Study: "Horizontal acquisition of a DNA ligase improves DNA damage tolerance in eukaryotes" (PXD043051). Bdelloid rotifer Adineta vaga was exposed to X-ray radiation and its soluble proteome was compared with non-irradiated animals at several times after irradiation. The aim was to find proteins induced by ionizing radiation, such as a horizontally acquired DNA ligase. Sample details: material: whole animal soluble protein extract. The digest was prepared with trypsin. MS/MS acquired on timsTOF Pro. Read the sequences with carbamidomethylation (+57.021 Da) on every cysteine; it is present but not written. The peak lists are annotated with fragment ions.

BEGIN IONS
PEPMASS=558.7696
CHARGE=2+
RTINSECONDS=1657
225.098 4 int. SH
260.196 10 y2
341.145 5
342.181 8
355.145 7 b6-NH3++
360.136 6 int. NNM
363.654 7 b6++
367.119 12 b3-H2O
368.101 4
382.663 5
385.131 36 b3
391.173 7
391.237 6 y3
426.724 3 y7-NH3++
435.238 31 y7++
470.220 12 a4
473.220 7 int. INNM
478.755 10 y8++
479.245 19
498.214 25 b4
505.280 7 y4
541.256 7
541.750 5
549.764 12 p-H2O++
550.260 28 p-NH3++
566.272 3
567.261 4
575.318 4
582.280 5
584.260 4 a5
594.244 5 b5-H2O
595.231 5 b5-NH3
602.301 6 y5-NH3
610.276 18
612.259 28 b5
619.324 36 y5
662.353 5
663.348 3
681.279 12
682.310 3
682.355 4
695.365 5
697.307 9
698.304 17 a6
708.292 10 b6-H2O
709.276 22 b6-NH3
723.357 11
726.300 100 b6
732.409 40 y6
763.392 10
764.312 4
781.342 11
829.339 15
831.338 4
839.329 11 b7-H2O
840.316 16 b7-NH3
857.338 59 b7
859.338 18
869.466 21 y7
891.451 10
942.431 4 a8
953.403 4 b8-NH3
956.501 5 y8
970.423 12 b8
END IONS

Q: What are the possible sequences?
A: CSHINNMIK 0.99

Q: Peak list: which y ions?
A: y2, y3, y4, y5, y6, y7 and y8.

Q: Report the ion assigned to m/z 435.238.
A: The m/z 435.238 peak is y7++, meaning the last 7 residues (HINNMIK), charge 2+.